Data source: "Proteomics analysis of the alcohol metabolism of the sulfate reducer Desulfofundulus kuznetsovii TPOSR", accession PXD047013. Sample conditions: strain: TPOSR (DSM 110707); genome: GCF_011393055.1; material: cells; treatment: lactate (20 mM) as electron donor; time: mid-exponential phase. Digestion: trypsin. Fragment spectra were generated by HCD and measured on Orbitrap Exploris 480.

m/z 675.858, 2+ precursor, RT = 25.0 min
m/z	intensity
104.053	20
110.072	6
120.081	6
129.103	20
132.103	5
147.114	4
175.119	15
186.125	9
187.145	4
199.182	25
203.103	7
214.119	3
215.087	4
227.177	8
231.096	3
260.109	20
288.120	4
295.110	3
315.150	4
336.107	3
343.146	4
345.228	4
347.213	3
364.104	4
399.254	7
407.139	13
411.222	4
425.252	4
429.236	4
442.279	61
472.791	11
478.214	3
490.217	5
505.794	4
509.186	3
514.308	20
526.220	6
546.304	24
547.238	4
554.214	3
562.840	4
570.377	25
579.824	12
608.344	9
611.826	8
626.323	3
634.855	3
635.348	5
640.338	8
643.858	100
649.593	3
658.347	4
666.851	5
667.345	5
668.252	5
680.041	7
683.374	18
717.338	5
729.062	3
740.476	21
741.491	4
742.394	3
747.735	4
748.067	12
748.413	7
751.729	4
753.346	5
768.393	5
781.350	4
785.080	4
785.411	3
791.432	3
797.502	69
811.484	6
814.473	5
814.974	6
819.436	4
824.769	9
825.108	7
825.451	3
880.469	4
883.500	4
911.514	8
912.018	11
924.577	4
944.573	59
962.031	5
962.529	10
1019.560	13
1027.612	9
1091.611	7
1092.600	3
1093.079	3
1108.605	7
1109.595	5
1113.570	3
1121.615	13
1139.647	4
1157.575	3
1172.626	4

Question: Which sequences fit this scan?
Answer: AGMM[Oxidation]FGGIKPGLR
Estimated confidence: secure, 99%

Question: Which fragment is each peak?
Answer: {"643.858": "precursor-CH4SO^2", "797.502": "y8", "442.279": "y4", "944.573": "y9", "570.377": "y5", "546.304": "y10^2", "740.476": "y7", "260.109": "b3", "514.308": "y10-CH4SO^2", "104.053": "imm M", "175.119": "y1", "407.139": "b4", "579.824": "y11-CH4SO^2", "472.791": "y9^2", "1027.612": "y10-CH4SO", "611.826": "y11^2", "640.338": "y12^2", "1091.611": "y10", "399.254": "y8^2", "120.081": "imm F", "526.220": "a5", "490.217": "b5-CH4SO", "667.345": "precursor-NH3^2", "668.252": "b7", "717.338": "b8-CH4SO", "666.851": "precursor-H2O^2", "753.346": "a8", "425.252": "y4-NH3", "547.238": "b6-CH4SO", "781.350": "b8", "343.146": "b4-CH4SO", "345.228": "y3", "295.110": "internal M[Oxidation]F", "554.214": "b5", "336.107": "internal GMM[Oxidation]"}